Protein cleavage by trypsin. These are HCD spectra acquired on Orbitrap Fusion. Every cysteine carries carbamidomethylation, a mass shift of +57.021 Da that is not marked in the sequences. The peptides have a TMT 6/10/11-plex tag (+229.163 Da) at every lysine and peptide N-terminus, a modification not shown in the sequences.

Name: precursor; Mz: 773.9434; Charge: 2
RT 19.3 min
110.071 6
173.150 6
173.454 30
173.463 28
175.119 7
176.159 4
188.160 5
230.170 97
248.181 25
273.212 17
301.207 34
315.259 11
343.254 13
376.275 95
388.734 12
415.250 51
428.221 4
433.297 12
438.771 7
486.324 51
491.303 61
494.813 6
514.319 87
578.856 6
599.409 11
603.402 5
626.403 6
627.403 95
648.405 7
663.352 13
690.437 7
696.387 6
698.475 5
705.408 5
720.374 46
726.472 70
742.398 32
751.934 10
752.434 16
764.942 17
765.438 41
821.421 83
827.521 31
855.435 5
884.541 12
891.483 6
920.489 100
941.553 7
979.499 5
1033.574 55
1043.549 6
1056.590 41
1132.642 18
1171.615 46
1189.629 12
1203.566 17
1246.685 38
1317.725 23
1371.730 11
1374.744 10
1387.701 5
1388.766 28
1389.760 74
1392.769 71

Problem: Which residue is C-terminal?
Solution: K, lysine.

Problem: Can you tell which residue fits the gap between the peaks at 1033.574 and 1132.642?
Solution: Observed difference: 99.068. Matching residue: valine (V). Residue mass: 99.068.

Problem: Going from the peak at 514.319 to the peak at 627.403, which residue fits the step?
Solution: Observed 113.084, residue mass 113.084, matched to leucine or isoleucine (L/I).

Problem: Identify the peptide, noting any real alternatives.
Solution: ANVIVTGGDDK
How sure: firm

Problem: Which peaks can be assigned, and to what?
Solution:
920.49	y7
230.17	intact tag
627.40	b4
376.28	y1
514.32	b3
821.42	y6
726.47	b5
491.30	y2
1033.57	y8
486.32	a3
415.25	b2
720.37	y5
1171.62	b10
765.44	parent-NH3^2
1056.59	b9
1246.69	y10
301.21	b1
827.52	b6
1132.64	y9
273.21	a1
764.94	parent-H2O^2
663.35	y4
884.54	b7
599.41	a4
698.48	a5